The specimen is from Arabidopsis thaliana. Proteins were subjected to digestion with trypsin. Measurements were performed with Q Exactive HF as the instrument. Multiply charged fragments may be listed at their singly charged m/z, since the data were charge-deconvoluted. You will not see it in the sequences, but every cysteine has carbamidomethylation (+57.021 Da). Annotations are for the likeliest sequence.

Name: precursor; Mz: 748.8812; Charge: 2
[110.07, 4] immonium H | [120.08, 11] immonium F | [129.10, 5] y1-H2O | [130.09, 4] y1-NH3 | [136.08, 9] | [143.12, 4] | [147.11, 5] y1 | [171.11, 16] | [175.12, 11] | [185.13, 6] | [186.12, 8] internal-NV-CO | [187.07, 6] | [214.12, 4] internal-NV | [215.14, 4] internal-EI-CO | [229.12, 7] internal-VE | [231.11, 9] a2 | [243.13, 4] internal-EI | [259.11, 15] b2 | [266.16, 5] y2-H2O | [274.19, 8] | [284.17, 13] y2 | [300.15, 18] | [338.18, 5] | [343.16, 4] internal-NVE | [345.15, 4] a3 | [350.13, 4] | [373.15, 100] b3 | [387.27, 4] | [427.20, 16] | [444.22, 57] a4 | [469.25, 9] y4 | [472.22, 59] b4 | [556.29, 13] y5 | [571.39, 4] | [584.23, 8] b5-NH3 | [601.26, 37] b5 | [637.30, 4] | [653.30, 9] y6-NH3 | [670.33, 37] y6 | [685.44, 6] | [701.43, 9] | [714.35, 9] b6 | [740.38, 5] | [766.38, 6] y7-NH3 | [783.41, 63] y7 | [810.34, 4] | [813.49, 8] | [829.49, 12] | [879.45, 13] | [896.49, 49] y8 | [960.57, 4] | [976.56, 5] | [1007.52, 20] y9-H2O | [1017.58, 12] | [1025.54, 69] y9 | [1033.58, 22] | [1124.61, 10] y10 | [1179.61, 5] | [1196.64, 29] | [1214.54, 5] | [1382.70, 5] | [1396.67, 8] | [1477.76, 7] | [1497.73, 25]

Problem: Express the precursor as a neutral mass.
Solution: 1495.748 Da, which is the difference m/z − 1.00728 multiplied by 2.

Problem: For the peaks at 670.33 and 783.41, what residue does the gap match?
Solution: Observed 113.08, residue mass 113.08, matched to leucine or isoleucine (L/I).

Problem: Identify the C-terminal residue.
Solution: Lysine, written K.

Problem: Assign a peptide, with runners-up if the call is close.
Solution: (pyro)-QFNVEILNSGQHK [99%]

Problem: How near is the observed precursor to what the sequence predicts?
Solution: m/z (calc) = 748.8782; error = +3.9 ppm.

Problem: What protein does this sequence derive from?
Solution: Indole-3-acetaldehyde oxidase (AAO1, Q7G193), residues 1273 to 1285; it is shared, with other genes numbering 4.

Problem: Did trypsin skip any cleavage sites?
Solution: There are none.

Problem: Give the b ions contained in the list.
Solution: b2, b3, b4, b5 and b6.